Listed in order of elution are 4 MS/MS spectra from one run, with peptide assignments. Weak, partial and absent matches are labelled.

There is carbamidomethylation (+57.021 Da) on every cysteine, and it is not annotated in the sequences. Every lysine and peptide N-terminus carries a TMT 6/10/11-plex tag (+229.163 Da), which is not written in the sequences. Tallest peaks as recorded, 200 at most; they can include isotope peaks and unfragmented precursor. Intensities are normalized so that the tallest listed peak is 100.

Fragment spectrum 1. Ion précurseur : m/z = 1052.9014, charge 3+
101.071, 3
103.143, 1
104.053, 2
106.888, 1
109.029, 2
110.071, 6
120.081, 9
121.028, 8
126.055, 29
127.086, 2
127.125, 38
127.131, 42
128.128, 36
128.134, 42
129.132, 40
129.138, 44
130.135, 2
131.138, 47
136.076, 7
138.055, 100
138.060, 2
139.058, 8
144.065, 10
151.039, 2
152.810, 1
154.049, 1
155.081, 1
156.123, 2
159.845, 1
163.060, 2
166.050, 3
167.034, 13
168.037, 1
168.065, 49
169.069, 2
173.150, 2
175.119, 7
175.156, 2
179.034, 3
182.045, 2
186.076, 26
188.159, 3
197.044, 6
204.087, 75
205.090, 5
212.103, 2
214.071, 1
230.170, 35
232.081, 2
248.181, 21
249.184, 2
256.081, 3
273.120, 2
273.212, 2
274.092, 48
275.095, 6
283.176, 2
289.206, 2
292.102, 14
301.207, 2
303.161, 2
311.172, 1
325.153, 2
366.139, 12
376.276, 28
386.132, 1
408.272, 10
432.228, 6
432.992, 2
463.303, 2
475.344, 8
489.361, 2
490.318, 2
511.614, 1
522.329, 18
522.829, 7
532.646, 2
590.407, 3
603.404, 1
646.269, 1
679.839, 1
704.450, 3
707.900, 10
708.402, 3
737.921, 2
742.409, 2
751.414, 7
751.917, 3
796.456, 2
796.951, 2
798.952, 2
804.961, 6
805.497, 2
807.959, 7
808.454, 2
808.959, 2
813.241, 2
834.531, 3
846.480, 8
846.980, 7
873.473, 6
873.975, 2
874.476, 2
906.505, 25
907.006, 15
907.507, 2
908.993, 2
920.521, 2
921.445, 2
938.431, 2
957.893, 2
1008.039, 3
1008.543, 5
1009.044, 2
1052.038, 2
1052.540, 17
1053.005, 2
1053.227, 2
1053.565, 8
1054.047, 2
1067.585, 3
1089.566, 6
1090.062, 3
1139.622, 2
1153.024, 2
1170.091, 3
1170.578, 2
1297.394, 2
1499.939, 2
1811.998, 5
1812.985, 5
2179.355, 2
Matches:
- LKDLN[Deamidated]GQADSLMASNAFDTTQVK isolated at M+1: high
Intensity explained: 41%
Organism: Oreochromis niloticus
Peak assignments:
* 101.071 = immonium Q
* 104.053 = immonium M
* 120.081 = immonium F
* 127.125 = reporter ion
* 127.131 = reporter ion
* 128.128 = reporter ion
* 128.134 = reporter ion
* 129.132 = reporter ion
* 129.138 = reporter ion
* 130.135 = reporter ion
* 131.138 = reporter ion
* 230.170 = tag ion
* 376.276 = y1
* 408.272 = b3(2+)
* 475.344 = y2
* 522.329 = b5(2+)
* 522.829 = b5(2+)+i
* 603.404 = y3
* 704.450 = y4
* 707.900 = b9(2+)
* 708.402 = b9(2+)+i
* 742.409 = b10-18(2+)
* 751.414 = b10(2+)
* 751.917 = b10(2+)+i
* 798.952 = b11-18(2+)
* 805.497 = y5
* 807.959 = b11(2+)
* 808.454 = b11(2+)+i
* 808.959 = b11(2+)+2i
* 873.473 = b12(2+)
* 873.975 = b12(2+)+i
* 874.476 = b12(2+)+2i
* 908.993 = b13(2+)
* 920.521 = y6
* 1067.585 = y7

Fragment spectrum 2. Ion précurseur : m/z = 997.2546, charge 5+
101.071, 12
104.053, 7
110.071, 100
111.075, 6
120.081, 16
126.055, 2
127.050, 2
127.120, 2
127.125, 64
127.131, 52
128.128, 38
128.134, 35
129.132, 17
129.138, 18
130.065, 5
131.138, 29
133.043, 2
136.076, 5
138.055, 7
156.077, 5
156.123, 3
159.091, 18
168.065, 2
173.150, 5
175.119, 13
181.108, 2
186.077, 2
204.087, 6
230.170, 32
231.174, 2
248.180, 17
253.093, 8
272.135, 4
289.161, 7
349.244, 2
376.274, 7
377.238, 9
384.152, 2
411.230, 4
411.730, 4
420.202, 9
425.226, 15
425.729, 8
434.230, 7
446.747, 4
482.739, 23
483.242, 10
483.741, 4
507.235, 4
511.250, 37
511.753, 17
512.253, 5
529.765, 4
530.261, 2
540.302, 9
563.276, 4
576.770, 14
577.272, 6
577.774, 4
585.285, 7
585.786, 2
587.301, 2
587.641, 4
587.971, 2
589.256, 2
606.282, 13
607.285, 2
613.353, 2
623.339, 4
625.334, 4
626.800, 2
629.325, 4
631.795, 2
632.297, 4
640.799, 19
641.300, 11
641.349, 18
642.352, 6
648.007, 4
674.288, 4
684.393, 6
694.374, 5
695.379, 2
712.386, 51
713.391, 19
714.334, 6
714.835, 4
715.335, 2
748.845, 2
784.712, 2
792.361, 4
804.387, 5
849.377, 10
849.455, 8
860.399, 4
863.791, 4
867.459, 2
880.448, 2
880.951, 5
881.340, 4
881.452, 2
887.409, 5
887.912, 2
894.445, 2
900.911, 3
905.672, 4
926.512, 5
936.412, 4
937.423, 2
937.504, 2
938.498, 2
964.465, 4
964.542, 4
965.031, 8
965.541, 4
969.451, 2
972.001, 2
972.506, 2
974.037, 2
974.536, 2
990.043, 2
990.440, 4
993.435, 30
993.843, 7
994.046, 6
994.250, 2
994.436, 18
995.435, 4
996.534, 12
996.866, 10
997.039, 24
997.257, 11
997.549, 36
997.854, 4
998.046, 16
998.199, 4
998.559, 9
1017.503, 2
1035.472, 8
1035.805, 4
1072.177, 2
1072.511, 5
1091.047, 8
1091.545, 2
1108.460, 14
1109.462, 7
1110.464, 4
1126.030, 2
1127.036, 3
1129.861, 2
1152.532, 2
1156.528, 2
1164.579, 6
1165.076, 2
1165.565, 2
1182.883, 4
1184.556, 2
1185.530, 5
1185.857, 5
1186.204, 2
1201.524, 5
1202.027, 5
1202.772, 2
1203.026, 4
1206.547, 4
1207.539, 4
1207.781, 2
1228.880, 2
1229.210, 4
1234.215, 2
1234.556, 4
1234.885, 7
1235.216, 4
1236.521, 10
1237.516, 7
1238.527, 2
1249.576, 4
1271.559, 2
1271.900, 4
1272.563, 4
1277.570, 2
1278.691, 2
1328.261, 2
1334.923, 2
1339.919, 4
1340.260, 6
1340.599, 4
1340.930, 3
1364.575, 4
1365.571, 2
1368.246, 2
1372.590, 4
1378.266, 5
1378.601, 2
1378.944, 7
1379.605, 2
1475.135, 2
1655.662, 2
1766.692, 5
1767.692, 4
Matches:
- FYTAHN[Deamidated]GMQFSTFDKDNDKYDGNCAQQDGSGWWMNR isolated at M+2: high
Intensity explained: 64%
Organism: Oreochromis niloticus
Peak assignments:
* 101.071 = immonium Q
* 104.053 = immonium M
* 110.071 = immonium H
* 111.075 = immonium H+i
* 120.081 = immonium F
* 127.120 = reporter ion
* 127.125 = reporter ion
* 127.131 = reporter ion
* 128.128 = reporter ion
* 128.134 = reporter ion
* 129.132 = reporter ion
* 129.138 = reporter ion
* 131.138 = reporter ion
* 133.043 = immonium C(cam)
* 136.076 = immonium Y
* 159.091 = immonium W
* 175.119 = y1
* 230.170 = tag ion
* 231.174 = tag ion+i
* 253.093 = internal HN[Deamidated]
* 272.135 = y2-17
* 289.161 = y2
* 349.244 = a1
* 377.238 = b1
* 420.202 = y3
* 425.226 = b5(2+)
* 425.729 = b5(2+)+i
* 482.739 = b6(2+)
* 483.242 = b6(2+)+i
* 483.741 = b6(2+)+2i
* 511.250 = b7(2+)
* 511.753 = b7(2+)+i
* 512.253 = b7(2+)+2i
* 540.302 = b2
* 576.770 = b8(2+)
* 577.272 = b8(2+)+i
* 577.774 = b8(2+)+2i
* 589.256 = y4-17
* 606.282 = y4
* 607.285 = y4+i
* 613.353 = a3
* 623.339 = b3-18
* 631.795 = b9-18(2+)
* 632.297 = b9-18(2+)+i
* 640.799 = b9(2+)
* 641.300 = b9(2+)+i
* 641.349 = b3
* 642.352 = b3+i
* 684.393 = a4
* 694.374 = b4-18
* 695.379 = b4-18+i
* 712.386 = b4
* 713.391 = b4+i
* 714.334 = b10(2+)
* 714.835 = b10(2+)+i
* 715.335 = b10(2+)+2i
* 748.845 = b11-18(2+)
* 792.361 = y5
* 849.377 = y6
* 860.399 = b18(3+)
* 936.412 = y7
* 937.423 = y7+i
* 964.465 = b6
* 993.435 = y8
* 1072.177 = b21(3+)
* 1072.511 = b21(3+)+i
* 1108.460 = y9
* 1109.462 = y9+i
* 1110.464 = y9+2i
* 1152.532 = b8
* 1201.524 = y18(2+)
* 1202.027 = y18(2+)+i
* 1234.215 = y27(3+)
* 1234.556 = y27(3+)+i
* 1234.885 = y27(3+)+2i
* 1235.216 = y27(3+)+3i
* 1236.521 = y10
* 1237.516 = y10+i
* 1238.527 = y10+2i
* 1364.575 = y11
* 1365.571 = y11+i

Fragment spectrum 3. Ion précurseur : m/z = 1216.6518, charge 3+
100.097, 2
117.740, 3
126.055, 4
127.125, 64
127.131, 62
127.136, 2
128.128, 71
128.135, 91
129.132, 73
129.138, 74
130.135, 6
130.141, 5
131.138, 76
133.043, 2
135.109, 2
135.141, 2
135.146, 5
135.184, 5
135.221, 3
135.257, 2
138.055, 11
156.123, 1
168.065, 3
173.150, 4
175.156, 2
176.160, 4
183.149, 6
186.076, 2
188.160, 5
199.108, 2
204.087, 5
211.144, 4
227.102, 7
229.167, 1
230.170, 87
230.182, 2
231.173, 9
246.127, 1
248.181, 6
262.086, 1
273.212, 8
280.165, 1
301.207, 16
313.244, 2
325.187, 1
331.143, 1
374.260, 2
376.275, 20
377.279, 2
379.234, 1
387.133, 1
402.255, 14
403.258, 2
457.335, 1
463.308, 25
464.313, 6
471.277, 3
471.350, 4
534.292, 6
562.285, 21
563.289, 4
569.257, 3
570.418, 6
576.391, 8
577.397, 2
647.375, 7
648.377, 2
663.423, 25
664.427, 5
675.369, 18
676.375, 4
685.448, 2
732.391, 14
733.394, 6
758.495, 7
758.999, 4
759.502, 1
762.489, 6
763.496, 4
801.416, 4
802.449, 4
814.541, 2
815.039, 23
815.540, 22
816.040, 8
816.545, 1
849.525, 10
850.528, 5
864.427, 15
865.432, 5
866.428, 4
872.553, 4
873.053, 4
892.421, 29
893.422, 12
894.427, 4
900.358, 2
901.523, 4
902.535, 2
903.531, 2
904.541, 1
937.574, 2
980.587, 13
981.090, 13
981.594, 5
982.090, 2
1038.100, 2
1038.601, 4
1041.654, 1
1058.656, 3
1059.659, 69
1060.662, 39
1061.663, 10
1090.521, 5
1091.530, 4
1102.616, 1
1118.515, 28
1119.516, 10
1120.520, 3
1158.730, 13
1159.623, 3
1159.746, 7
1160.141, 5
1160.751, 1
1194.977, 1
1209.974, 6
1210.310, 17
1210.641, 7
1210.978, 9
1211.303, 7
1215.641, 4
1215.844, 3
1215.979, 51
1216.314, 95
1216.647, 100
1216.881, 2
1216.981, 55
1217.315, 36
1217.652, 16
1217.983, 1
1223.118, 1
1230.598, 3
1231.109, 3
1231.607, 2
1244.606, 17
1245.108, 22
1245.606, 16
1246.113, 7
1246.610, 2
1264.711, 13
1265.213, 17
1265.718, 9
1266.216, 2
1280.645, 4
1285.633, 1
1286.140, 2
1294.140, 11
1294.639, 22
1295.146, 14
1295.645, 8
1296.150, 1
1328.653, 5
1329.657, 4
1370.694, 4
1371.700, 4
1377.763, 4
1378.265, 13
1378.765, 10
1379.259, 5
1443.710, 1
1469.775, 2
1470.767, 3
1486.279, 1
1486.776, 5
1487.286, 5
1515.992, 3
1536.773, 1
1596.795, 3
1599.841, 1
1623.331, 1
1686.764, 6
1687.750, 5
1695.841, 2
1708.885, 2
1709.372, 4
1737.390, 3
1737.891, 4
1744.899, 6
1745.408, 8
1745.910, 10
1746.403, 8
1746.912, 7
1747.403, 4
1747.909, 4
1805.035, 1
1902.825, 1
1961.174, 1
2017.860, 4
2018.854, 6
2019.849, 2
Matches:
- ATCLGCPEPINEDSEDLKVPLSVSISK isolated at M+2: very high
Intensity explained: 86%
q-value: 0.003
Organism: Oreochromis niloticus
Peak assignments:
* 127.125 = reporter ion
* 127.131 = reporter ion
* 127.136 = reporter ion
* 128.128 = reporter ion
* 128.135 = reporter ion
* 129.132 = reporter ion
* 129.138 = reporter ion
* 130.135 = reporter ion
* 130.141 = reporter ion
* 131.138 = reporter ion
* 133.043 = immonium C(cam)
* 183.149 = internal PI-28
* 199.108 = internal PE-28
* 211.144 = internal PI
* 227.102 = internal PE
* 230.170 = tag ion
* 231.173 = tag ion+i
* 262.086 = internal TC
* 273.212 = a1
* 301.207 = b1
* 325.187 = internal PIN
* 331.143 = internal CLG
* 374.260 = a2
* 376.275 = y1
* 377.279 = y1+i
* 387.133 = internal CPE
* 402.255 = b2
* 403.258 = b2+i
* 457.335 = internal KV
* 463.308 = y2
* 464.313 = y2+i
* 471.350 = internal LK
* 534.292 = a3
* 562.285 = b3
* 563.289 = b3+i
* 569.257 = internal PINED
* 570.418 = internal LKV
* 576.391 = y3
* 577.397 = y3+i
* 647.375 = a4
* 648.377 = a4+i
* 663.423 = y4
* 664.427 = y4+i
* 675.369 = b4
* 676.375 = b4+i
* 685.448 = internal DLKV
* 732.391 = b5
* 733.394 = b5+i
* 758.495 = y10(2+)
* 758.999 = y10(2+)+i
* 759.502 = y10(2+)+2i
* 762.489 = y5
* 763.496 = y5+i
* 815.039 = y11(2+)
* 815.540 = y11(2+)+i
* 816.040 = y11(2+)+2i
* 816.545 = y11(2+)+3i
* 849.525 = y6
* 850.528 = y6+i
* 864.427 = a6
* 865.432 = a6+i
* 866.428 = a6+2i
* 872.553 = y12(2+)
* 873.053 = y12(2+)+i
* 892.421 = b6
* 893.422 = b6+i
* 894.427 = b6+2i
* 980.587 = y14(2+)
* 981.090 = y14(2+)+i
* 981.594 = y14(2+)+2i
* 982.090 = y14(2+)+3i
* 1038.100 = y15(2+)
* 1038.601 = y15(2+)+i
* 1041.654 = y8-18
* 1059.659 = y8
* 1060.662 = y8+i
* 1061.663 = y8+2i
* 1090.521 = a8
* 1091.530 = a8+i
* 1102.616 = y16(2+)
* 1118.515 = b8
* 1119.516 = b8+i
* 1120.520 = b8+2i
* 1158.730 = y9
* 1209.974 = prec-18(3+)
* 1210.310 = prec-17(3+)
* 1210.641 = prec-17(3+)+i
* 1210.978 = prec-17(3+)+2i
* 1211.303 = prec-17(3+)+3i
* 1215.979 = prec(3+)
* 1216.314 = prec(3+)+i
* 1216.647 = prec(3+)+2i
* 1216.981 = prec(3+)+3i
* 1244.606 = b18(2+)
* 1245.108 = b18(2+)+i
* 1245.606 = b18(2+)+2i
* 1246.113 = b18(2+)+3i
* 1264.711 = y19(2+)
* 1265.213 = y19(2+)+i
* 1265.718 = y19(2+)+2i
* 1266.216 = y19(2+)+3i
* 1285.633 = b19-17(2+)
* 1286.140 = b19-17(2+)+i
* 1294.140 = b19(2+)
* 1294.639 = b19(2+)+i
* 1295.146 = b19(2+)+2i
* 1295.645 = b19(2+)+3i
* 1328.653 = b10
* 1329.657 = b10+i
* 1377.763 = y21(2+)
* 1378.265 = y21(2+)+i
* 1378.765 = y21(2+)+2i
* 1379.259 = y21(2+)+3i
* 1486.279 = y23(2+)
* 1486.776 = y23(2+)+i
* 1487.286 = y23(2+)+2i
* 1515.992 = y10
* 1686.764 = b13
* 1902.825 = b15
* 2017.860 = b16
* 2018.854 = b16+i
* 2019.849 = b16+2i

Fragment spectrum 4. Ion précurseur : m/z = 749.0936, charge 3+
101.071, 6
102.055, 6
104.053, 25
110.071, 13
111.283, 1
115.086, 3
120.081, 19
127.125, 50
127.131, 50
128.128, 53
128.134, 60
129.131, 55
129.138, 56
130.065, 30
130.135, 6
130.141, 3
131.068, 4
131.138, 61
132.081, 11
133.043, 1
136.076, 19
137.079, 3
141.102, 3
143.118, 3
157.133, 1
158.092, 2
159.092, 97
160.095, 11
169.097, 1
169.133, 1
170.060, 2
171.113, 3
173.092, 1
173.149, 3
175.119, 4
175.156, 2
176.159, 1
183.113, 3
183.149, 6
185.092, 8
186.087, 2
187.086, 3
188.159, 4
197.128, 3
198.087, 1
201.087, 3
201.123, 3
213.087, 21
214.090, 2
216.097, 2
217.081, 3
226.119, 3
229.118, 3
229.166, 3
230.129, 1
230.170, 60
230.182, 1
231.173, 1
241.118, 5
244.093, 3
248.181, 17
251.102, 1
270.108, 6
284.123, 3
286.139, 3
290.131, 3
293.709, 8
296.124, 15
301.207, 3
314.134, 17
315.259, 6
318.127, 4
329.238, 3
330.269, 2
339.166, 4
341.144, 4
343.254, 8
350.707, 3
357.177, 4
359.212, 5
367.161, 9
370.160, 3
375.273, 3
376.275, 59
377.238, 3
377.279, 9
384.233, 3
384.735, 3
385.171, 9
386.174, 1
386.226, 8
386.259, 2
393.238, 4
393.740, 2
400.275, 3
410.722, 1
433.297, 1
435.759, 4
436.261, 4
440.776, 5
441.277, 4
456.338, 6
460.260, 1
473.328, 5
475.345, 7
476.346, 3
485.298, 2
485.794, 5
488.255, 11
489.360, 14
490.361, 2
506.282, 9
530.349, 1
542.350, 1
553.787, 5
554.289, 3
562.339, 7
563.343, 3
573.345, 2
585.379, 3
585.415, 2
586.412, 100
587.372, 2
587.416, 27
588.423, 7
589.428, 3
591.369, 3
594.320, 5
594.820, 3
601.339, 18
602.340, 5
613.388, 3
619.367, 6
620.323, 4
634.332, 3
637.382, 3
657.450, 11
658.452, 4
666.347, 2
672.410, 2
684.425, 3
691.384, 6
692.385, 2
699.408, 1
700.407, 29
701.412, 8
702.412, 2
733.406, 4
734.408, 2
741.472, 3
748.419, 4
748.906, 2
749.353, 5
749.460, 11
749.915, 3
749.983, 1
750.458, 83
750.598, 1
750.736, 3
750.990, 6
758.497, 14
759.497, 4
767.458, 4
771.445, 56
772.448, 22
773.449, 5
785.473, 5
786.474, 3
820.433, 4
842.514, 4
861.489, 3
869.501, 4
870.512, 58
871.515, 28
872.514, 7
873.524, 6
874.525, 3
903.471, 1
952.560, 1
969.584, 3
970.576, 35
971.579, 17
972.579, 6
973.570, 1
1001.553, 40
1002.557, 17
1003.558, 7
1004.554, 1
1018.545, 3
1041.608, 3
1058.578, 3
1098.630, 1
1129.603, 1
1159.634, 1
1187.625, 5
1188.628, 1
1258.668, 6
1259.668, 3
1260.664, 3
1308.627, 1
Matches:
- LQAAATLAEVANGIEGEK isolated at M+2: moderate
- LQAAATLAEVAN[Deamidated]GIEGEK isolated at M+1: very low
A deamidated peptide is hard to tell from a heavier isotope of the unmodified one.
Peak assignments (best match):
* 101.071 = immonium Q
* 102.055 = immonium E
* 127.125 = reporter ion
* 127.131 = reporter ion
* 128.128 = reporter ion
* 128.134 = reporter ion
* 129.131 = reporter ion
* 129.138 = reporter ion
* 130.135 = reporter ion
* 130.141 = reporter ion
* 131.138 = reporter ion
* 230.170 = tag ion
* 231.173 = tag ion+i
* 315.259 = a1
* 343.254 = b1
* 376.275 = y1
* 377.279 = y1+i
* 542.350 = b3
* 562.339 = y3
* 563.343 = y3+i
* 613.388 = b4
* 684.425 = b5
* 691.384 = y4
* 692.385 = y4+i
* 767.458 = b6-18
* 785.473 = b6
* 786.474 = b6+i
* 861.489 = y6
* 952.560 = b8-17
* 1098.630 = b9

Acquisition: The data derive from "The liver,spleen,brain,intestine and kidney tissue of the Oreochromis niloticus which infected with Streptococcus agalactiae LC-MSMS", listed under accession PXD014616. Taxon: Oreochromis niloticus niloticus. Tissue lysis in urea/SDS, reduction, alkylation, trypsin digestion, TMT labelling, pooling, high-pH reversed-phase fractionation, then nanoLC C18 with Q Exactive MS/MS (m/z 350-1300). Recorded for this sample: fraction: 10. The protein sample was treated with trypsin for digestion. Spectra were acquired by HCD fragmentation; the instrument was Q Exactive.